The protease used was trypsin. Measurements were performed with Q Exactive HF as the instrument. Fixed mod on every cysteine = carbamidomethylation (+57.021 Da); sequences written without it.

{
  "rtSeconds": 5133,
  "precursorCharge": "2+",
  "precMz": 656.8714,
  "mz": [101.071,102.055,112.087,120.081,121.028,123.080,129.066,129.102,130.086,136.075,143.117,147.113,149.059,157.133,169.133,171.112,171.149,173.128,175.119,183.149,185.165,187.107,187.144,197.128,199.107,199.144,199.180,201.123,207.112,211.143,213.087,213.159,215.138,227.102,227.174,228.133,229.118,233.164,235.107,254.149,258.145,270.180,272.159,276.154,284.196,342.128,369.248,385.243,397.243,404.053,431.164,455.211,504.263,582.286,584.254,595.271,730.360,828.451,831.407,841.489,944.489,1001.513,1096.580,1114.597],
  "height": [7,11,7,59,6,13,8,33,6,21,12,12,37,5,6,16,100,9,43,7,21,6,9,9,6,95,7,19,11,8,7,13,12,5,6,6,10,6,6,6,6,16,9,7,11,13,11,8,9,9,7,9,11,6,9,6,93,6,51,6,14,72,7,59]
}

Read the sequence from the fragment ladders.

The precursor at m/z 656.8714, charge 2+, has a neutral mass of 1311.728 Da.

y ions: C-terminus first, starting mass water plus a proton (19.018):
y1 147.113: +128.095 = K
y2 276.154: +129.041 = E
y4 504.263: +228.109 = perhaps D + L/I, or E + V, or M + P (order unknown)
y6 730.360: +226.097 = perhaps E + P (order unknown)
y7 831.407: +101.047 = T
y8 944.489: +113.082 = L/I
y9 1001.513: +57.024 = G
y10 1114.597: +113.084 = L/I
From the last y ion to the intact peptide (MH+): 198.14 = a gap consistent with V + V

In the b series, reading runs from the N-terminus and begins at a proton (1.007):
b2 199.144: +198.137 = a gap consistent with V + V
b4 369.248: +170.104 = perhaps A + V, or G + L/I (order unknown)

What the steps support is <198.137>LGLT<226.097><228.109>EK; they leave the rest open. Each L may be isoleucine.

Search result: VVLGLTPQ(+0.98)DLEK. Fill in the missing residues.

VV accounts for the 198.137 gap (calc. 198.137).
PQ(+0.98) accounts for the 226.097 gap (calc. 226.095).
DL accounts for the 228.109 gap (calc. 228.111).
Whole peptide: calculated 1311.729 Da, measured 1311.728.

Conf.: 98%
Assignments: 102.055 E immonium; 129.102 y1-H2O; 130.086 y1-NH3; 143.117 int. LG-CO; 147.113 y1; 171.112 int. LG; 171.149 a2; 185.165 int. VL-CO; 187.144 int. LT-CO; 197.128 int. LT-H2O; 199.107 int. TP; 199.144 b2; 201.123 int. DL-CO; 213.159 int. VL; 215.138 int. LT; 227.102 int. PQ(+0.98); 229.118 int. DL; 254.149 int. GLT-H2O; 258.145 y2-H2O; 270.180 int. VLG; 272.159 int. GLT; 276.154 y2; 284.196 int. LGL; 342.128 int. PQ(+0.98)D; 369.248 b4; 385.243 int. LGLT; 455.211 int. PQ(+0.98)DL; 504.263 y4; 584.254 int. PQ(+0.98)DLE; 730.360 y6; 831.407 y7; 944.489 y8; 1001.513 y9; 1096.580 y10-H2O; 1114.597 y10